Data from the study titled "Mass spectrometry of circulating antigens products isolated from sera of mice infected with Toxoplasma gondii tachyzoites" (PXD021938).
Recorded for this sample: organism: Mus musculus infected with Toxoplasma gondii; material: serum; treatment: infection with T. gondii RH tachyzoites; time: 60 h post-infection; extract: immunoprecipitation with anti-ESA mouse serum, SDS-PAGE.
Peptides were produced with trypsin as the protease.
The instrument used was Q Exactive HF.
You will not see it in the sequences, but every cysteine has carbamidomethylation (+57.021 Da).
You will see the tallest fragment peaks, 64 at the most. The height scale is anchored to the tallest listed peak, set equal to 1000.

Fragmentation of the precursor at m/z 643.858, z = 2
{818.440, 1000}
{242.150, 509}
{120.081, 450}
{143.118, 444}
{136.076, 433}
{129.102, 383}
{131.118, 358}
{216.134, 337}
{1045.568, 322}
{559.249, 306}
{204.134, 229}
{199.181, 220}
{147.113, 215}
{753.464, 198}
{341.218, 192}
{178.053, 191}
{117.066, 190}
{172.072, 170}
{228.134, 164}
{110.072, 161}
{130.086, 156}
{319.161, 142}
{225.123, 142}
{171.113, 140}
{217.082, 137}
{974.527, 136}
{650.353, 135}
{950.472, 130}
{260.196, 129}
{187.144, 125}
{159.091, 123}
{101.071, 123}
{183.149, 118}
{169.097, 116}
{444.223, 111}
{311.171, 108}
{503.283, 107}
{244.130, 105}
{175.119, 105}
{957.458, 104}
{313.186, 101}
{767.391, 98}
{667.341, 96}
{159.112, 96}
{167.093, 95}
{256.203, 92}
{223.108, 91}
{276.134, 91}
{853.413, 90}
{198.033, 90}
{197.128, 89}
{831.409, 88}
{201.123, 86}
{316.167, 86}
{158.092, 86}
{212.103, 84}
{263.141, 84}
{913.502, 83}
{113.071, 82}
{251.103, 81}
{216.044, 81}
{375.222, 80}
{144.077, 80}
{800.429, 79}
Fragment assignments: {"immonium Q": 101.071, "immonium F": 120.081, "y1-18": 129.102, "y1-17": 130.086, "y1": 147.113, "b2-17": 225.123, "AGV internal": 228.134, "b2": 242.150, "y2": 260.196, "b3": 313.186, "PAF internal": 316.167, "y3": 375.222, "PAFQ internal": 444.223, "y4": 503.283, "PAFQD internal": 559.249, "y5": 650.353, "y7-18": 800.429, "y7": 818.440, "y9": 974.527, "y10": 1045.568}
Putative peptide: LQAGVPAFQDLK (almost certain, 99%)
PTMs: none | Elemental formula: C59H95N15O17 | Calculated monoisotopic mass: 1285.7030 Da | Share of listed intensity explained: 43% | Backbone bonds with an ion: 8 of 11